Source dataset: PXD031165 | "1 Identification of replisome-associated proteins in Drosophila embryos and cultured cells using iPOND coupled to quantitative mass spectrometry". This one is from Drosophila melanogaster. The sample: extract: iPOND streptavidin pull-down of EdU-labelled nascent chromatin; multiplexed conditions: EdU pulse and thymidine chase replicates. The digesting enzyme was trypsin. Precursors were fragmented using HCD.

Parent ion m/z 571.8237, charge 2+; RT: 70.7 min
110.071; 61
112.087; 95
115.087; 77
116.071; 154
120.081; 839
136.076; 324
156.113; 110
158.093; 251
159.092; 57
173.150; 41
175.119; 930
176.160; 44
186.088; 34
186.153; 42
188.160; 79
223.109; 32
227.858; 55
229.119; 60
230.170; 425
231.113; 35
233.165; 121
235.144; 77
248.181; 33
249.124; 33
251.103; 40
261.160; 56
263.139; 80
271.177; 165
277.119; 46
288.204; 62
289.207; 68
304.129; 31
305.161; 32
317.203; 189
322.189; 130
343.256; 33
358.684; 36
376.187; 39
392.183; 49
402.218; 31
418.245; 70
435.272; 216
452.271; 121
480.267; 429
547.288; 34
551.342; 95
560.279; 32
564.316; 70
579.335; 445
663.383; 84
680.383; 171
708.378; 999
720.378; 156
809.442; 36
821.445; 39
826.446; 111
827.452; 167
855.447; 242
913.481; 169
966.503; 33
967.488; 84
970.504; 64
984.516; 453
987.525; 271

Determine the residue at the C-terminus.
Residue: arginine (R).

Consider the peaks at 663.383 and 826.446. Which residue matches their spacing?
The gap is 163.063, which matches tyrosine (Y), residue mass 163.063.

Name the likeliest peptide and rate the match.
- (tmt)-SYVEFLR (0.99)

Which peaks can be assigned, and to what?
175.119,y1
288.204,y2
435.272,y3
564.316,y4
663.383,y5
826.446,y6
317.203,b1
480.267,b2
579.335,b3
708.378,b4
855.447,b5
158.093,y1-NH3
271.177,y2-NH3
418.245,y3-NH3
547.288,y4-NH3
289.207,a1
452.271,a2
551.342,a3
680.383,a4
827.452,a5
229.119,internal-VE
233.165,internal-FL-CO
235.144,internal-YV-CO
249.124,internal-EF-CO
261.160,internal-FL
263.139,internal-YV
277.119,internal-EF
376.187,internal-VEF
392.183,internal-YVE
112.087,R-NH3 immonium
120.081,F immonium
136.076,Y immonium
230.170,cleaved tag